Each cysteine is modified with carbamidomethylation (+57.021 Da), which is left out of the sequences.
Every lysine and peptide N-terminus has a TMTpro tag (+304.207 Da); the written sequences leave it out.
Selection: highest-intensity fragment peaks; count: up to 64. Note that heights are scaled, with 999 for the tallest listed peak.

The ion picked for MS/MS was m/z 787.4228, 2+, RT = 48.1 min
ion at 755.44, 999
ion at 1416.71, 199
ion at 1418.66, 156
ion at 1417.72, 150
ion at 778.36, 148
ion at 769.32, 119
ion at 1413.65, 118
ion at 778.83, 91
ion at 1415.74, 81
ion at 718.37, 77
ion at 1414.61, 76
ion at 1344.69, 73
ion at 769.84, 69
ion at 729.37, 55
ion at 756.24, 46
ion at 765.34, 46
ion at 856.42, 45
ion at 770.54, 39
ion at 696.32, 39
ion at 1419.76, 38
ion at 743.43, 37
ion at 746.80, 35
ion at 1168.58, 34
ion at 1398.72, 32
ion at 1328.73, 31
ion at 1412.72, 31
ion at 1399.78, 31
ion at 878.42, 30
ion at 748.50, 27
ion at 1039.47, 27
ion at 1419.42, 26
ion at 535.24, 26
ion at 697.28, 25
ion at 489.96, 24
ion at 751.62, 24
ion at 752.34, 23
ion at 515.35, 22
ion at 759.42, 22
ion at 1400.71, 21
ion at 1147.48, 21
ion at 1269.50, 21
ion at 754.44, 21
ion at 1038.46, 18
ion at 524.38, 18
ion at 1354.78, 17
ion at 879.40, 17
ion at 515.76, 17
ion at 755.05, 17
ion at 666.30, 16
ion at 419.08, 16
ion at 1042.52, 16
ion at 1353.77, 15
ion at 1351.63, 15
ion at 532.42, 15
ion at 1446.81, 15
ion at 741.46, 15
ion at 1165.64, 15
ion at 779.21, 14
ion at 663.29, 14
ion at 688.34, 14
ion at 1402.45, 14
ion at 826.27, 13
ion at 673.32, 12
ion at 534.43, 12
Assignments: 856.42 y4 | 718.37 b4 | 515.35 b2-NH3 | 778.36 precursor-H2O 2+
Peptide: NLADEEM(ox)K (90%)
Mods: oxidation on M7; Chemical formula: C54[13C]14H114N12[15N]4O23S; Mass error: -0.3 ppm; Explained intensity: 8%; Bonds covered: 1 of 7; Organism: Streptomyces formicae

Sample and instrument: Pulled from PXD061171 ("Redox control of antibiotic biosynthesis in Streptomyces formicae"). Species of origin: Streptomyces formicae. The sample: material: whole-cell biomass; medium: SFM agar; time: 5 days growth. Digestion protease: trypsin. Setup: Orbitrap Eclipse, CID. Fragment m/z values are accurate only to about 0.5.